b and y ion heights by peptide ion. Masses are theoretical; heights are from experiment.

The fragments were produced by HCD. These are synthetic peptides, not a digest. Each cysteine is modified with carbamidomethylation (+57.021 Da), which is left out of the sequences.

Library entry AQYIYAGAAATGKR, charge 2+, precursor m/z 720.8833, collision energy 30
200.10: 65% (b2)
363.17: 77% (b3)
476.25: 17% (b4)
483.26: 11% (y10++)
532.32: 6% (y5)
539.80: 7% (y11++)
603.36: 11% (y6)
621.34: 26% (y12++)
639.31: 2% (b5)
674.39: 18% (y7)
685.36: 4% (y13++)
767.37: 2% (b7)
802.45: 66% (y9)
965.52: 100% (y10)
1078.60: 27% (y11)
1241.66: 31% (y12)

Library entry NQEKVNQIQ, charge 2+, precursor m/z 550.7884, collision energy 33
147.08: 100% (y1)
243.11: 38% (b2)
260.16: 30% (y2)
372.15: 14% (b3)
421.21: 17% (b7++)
599.31: 32% (b5)
713.36: 17% (b6)
729.43: 9% (y6)
841.42: 50% (b7)
858.47: 18% (y7)
954.50: 7% (b8)

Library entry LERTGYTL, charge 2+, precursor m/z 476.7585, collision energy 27
132.10: 56% (y1)
233.15: 53% (y2)
243.13: 6% (b2)
360.69: 4% (b6++)
399.24: 8% (b3)
411.21: 16% (b7++)
500.28: 5% (b4)
557.30: 13% (b5)
710.38: 17% (y6)
720.37: 100% (b6)
821.42: 67% (b7)
839.43: 15% (y7)

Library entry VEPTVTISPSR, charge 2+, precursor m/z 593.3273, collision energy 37
175.12: 6% (y1)
229.12: 23% (b2)
280.16: 22% (y5++)
359.20: 14% (y3)
427.22: 1% (b4)
446.24: 45% (y4)
479.27: 18% (y9++)
559.32: 36% (y5)
660.37: 100% (y6)
759.44: 67% (y7)
860.48: 46% (y8)
957.54: 59% (y9)

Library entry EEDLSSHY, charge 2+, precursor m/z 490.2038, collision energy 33
182.08: 27% (y1)
247.11: 3% (y4++)
259.09: 6% (b2)
319.14: 74% (y2)
374.12: 3% (b3)
406.17: 32% (y3)
425.68: 1% (y7++)
493.20: 100% (y4)
606.29: 24% (y5)
721.32: 43% (y6)
850.36: 4% (y7)

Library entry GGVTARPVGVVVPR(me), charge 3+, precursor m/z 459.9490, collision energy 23
214.12: 4% (b3)
242.67: 1% (y4++)
286.19: 5% (y2)
315.17: 3% (b4)
385.26: 6% (y3)
447.76: 2% (b10++)
484.32: 11% (y4)
496.82: 4% (y9++)
532.34: 26% (y10++)
542.30: 1% (b6)
582.86: 100% (y11++)
632.40: 5% (y12++)
640.41: 3% (y6)
738.43: 1% (b8)
795.45: 4% (b9)
836.54: 1% (y8)
894.52: 4% (b10)

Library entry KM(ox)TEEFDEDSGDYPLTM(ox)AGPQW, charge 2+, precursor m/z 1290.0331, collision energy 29
276.14: 4% (b2)
333.16: 10% (y2)
377.19: 1% (b3)
430.21: 100% (y3)
487.23: 57% (y4)
506.23: 5% (b4)
558.27: 29% (y5)
635.27: 7% (b5)
705.30: 20% (y6)
782.34: 9% (b6)
806.35: 21% (y7)
830.82: 2% (b14++)
887.36: 1% (b15++)
897.37: 13% (b7)
919.43: 2% (y8)
937.89: 3% (b16++)
1011.40: 3% (b17++)
1016.49: 65% (y9)
1026.41: 8% (b8)
1046.92: 2% (b18++)
1075.43: 3% (b19++)
1123.96: 2% (b20++)
1141.44: 14% (b9)
1179.55: 11% (y10)
1187.99: 3% (b21++)
1228.47: 5% (b10)
1351.60: 2% (y12)
1400.52: 9% (b12)
1563.58: 5% (b13)

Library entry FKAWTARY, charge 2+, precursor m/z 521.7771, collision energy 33
182.08: 8% (y1)
276.17: 13% (b2)
347.21: 9% (b3)
409.22: 3% (y3)
431.24: 2% (b7++)
448.24: 15% (y7++)
510.27: 14% (y4)
533.29: 3% (b4)
696.35: 32% (y5)
767.38: 100% (y6)
895.48: 4% (y7)

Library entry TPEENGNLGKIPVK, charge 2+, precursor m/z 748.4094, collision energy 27
147.11: 31% (y1)
199.11: 6% (b2)
328.15: 13% (b3)
343.23: 100% (y3)
456.32: 16% (y4)
457.19: 7% (b4)
571.24: 11% (b5)
577.30: 10% (b11++)
641.43: 17% (y6)
649.36: 26% (y12++)
675.36: 6% (b13++)
697.89: 47% (y13++)
855.38: 6% (b8)
925.58: 13% (y9)
1039.63: 21% (y10)
1040.50: 13% (b10)
1153.58: 48% (b11)